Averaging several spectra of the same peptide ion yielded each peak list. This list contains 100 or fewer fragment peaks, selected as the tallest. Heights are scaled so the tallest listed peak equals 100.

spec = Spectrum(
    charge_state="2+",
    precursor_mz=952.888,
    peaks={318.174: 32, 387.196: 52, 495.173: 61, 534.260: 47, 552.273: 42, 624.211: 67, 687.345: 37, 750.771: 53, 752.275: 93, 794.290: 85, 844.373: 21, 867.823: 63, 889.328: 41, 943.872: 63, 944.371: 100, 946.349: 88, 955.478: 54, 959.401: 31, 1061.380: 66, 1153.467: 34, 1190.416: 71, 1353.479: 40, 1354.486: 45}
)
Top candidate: GLFSFYEDGHQEC[Carbamidomethyl]C[Carbamidomethyl]R (prob. 99%)
PTMs: carbamidomethylation on C13 and carbamidomethylation on C14 | Molecular formula: C81H113N23O27S2 | Calculated mass: 1903.7618 Da | Explained intensity: 93% | Residues the ladder does not order: G1-L2, C13-R15
Peak labels:
318.174  b3
387.196  b4-H2O
495.173  y3
534.260  b5-H2O
552.273  b5
624.211  y4
750.771  y11^2
752.275  y5
794.290  y12^2
844.373  b7
867.823  y13^2
889.328  y6
943.872  precursor-H2O^2
944.371  precursor-NH3^2
946.349  y7
959.401  b8
1061.380  y8
1153.467  b10
1190.416  y9
1353.479  y10
1354.486  y10 13C

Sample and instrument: Sample: Zea mays. Fragmentation method: CID.